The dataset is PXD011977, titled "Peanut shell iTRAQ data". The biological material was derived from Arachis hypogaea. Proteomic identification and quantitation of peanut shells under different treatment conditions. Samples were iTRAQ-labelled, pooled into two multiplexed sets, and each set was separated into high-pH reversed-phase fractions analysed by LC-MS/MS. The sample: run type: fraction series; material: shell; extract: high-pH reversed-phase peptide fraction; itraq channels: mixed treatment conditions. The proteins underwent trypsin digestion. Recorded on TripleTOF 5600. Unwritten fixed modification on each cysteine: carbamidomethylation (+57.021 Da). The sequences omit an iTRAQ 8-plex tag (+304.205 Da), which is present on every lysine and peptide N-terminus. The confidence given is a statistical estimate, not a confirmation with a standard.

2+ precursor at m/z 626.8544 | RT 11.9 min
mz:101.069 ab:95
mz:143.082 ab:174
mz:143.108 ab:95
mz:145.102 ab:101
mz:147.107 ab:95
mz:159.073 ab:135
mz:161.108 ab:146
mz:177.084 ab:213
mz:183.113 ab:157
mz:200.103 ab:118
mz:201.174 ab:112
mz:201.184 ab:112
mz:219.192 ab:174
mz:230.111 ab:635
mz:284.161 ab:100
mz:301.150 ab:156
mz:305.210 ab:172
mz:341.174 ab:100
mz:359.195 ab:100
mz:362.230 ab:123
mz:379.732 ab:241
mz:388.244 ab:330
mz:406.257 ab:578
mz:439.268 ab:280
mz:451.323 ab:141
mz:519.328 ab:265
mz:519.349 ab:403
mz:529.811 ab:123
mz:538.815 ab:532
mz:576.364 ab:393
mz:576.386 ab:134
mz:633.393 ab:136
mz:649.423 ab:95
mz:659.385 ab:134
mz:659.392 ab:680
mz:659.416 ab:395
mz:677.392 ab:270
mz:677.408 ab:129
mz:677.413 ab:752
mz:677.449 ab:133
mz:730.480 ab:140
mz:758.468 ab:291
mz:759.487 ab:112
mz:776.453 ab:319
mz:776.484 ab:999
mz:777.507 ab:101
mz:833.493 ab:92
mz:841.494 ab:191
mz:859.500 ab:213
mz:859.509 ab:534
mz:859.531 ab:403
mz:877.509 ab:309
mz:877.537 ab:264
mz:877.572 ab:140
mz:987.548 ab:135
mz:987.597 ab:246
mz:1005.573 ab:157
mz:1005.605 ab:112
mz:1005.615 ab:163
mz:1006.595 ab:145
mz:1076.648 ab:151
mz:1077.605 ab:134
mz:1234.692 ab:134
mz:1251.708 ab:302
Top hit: TIGTVTQAAS [confident, 99%]
PTMs: only the fixed ones; Formula: C46[13C]7H93N14[15N]O19; Calculated mass: 1251.6977 Da; Bond coverage: 8 of 9; From protein: Lactoylglutathione lyase (Ahy_B03g068572, A0A445AAF6); Protein's organism: Arachis hypogaea; Measured neutral mass: 1251.694 Da; Residues whose order the peaks leave open: A9-S10
What each peak is: 776.484 is b5; 677.413 is b4; 659.392 is b4-H2O; 230.111 is y3-H2O; 406.257 is b1; 859.509 is b6-H2O; 519.349 is b2; 576.364 is b3; 758.468 is b5-H2O; 877.537 is b6; 987.597 is b7-H2O; 177.084 is y2; 143.082 is AA internal; 305.210 is whole tag; 1005.573 is b7; 301.150 is TQA internal; 200.103 is QA internal; 359.195 is GTVT internal; 101.069 is imm Q